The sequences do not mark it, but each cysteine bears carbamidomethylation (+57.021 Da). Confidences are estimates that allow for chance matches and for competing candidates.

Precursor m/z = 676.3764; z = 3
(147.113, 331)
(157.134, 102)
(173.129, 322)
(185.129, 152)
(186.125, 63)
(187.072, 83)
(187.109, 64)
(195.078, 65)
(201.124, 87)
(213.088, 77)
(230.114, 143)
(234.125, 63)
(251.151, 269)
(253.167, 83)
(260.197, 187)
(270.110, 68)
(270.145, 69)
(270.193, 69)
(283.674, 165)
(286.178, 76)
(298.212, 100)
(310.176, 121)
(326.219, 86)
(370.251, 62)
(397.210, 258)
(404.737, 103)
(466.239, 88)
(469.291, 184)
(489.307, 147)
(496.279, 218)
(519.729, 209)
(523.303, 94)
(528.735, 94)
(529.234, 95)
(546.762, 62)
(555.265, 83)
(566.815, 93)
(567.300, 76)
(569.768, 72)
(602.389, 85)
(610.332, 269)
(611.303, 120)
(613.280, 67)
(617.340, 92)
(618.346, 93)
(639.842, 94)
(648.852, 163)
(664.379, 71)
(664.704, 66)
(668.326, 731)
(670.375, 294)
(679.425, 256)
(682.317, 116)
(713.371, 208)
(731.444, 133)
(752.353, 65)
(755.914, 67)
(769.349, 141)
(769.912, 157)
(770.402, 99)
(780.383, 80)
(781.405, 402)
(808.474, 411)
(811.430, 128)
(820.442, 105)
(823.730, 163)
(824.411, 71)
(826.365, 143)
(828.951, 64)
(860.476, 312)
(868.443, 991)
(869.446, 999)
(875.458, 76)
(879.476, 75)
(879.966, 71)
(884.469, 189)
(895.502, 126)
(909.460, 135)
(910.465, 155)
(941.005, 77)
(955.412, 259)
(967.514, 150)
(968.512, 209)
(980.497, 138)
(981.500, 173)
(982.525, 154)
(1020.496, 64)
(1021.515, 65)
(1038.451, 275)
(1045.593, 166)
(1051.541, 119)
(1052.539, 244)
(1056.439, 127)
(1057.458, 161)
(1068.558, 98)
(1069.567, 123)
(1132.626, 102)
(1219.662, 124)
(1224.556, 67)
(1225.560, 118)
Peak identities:
* 147.113 = y1+
* 260.197 = y2+
* 489.307 = y4+
* 602.389 = y5+
* 731.444 = y6+
* 860.476 = y7+
* 1045.593 = y9+
* 523.303 = y9++
* 1132.626 = y10+
* 566.815 = y10++
* 1219.662 = y11+
* 610.332 = y11++
* 879.476 = y17++
* 270.193 = b2+
* 469.291 = b5+
* 283.674 = b6++
* 679.425 = b7+
* 808.474 = b8+
* 404.737 = b8++
* 895.502 = b9+
* 982.525 = b10+
* 648.852 = b13++
* 713.371 = b14++
* 769.912 = b15++
* 820.442 = b16++
* 884.469 = b17++
* 941.005 = b18++
* 253.167 = b2-NH3+
* 639.842 = b13-H2O++
* 811.430 = b16-H2O++
* 875.458 = b17-H2O++
* 670.375 = precursor-H2O+++
* 397.210 = int. GPLE
Leading candidate: LRAAGPLESSGKEEITQLK - very strong
Mods: none
Formula: C87H151N25O30
Calculated mass: 2026.1059 Da
Error: +0.7 ppm
Share of listed intensity explained: 34%
Bonds covered: 14 of 18
Organism: Mus musculus
Measured neutral mass: 2026.107 Da
Residues whose order the peaks leave open: L1-R2, A3-G5, G11-K12

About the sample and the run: organism=Mus musculus. Recorded for this sample: material: primary hepatocytes; genotype: liver-specific Cluh knockout. Enzyme used for proteolysis: trypsin. Spectra from Q Exactive, fragmentation method HCD.